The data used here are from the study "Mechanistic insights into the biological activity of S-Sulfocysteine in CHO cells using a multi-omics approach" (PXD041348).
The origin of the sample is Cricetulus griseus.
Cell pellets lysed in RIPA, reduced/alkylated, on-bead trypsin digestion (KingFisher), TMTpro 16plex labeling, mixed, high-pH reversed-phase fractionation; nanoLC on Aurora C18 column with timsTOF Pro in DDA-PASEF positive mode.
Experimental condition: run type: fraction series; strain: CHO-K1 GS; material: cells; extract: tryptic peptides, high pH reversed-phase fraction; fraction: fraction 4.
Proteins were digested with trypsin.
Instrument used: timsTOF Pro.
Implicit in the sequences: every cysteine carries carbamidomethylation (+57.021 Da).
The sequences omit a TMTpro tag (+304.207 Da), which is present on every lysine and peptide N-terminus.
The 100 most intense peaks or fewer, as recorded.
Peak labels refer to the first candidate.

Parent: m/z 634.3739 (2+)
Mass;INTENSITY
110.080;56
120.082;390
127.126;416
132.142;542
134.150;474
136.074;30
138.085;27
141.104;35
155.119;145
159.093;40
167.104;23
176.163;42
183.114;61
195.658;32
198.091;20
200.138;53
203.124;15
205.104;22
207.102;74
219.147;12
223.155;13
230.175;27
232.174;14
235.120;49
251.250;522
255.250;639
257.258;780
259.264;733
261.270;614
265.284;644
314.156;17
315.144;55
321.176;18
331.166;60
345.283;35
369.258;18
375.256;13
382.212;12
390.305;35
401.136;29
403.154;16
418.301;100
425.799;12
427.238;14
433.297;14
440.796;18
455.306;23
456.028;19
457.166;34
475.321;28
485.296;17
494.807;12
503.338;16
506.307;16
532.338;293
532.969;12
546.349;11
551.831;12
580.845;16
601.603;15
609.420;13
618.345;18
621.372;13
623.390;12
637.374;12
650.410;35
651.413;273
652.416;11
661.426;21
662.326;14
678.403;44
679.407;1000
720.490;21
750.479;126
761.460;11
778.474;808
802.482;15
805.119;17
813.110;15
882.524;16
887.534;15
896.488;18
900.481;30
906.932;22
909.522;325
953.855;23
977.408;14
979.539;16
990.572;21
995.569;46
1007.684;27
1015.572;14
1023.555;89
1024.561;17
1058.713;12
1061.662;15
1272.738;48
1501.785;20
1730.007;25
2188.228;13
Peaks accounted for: b1 +L at 418.30, b2 +G at 475.32, b3 +G at 532.34, b4 +F at 679.41, b5 +V at 778.47, b6 +M at 909.52, b7 +N at 1023.56, a1 at 390.31, a4 at 651.41, a5 at 750.48, a7 at 995.57, immonium F at 120.08, reporter ion at 127.13, reporter ion at 132.14, reporter ion at 134.15, a4 13C at 652.42, b7 13C at 1024.56
Best candidate: LGGFVMNIL (probable, 95%)
Modifications: only the fixed ones; Mass error: +0.1 ppm; Cleavages seen: 7 of 8; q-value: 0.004; Neutral mass: 1266.733 Da; Specificity: one end was not made by the enzyme; Residues the ladder does not order: none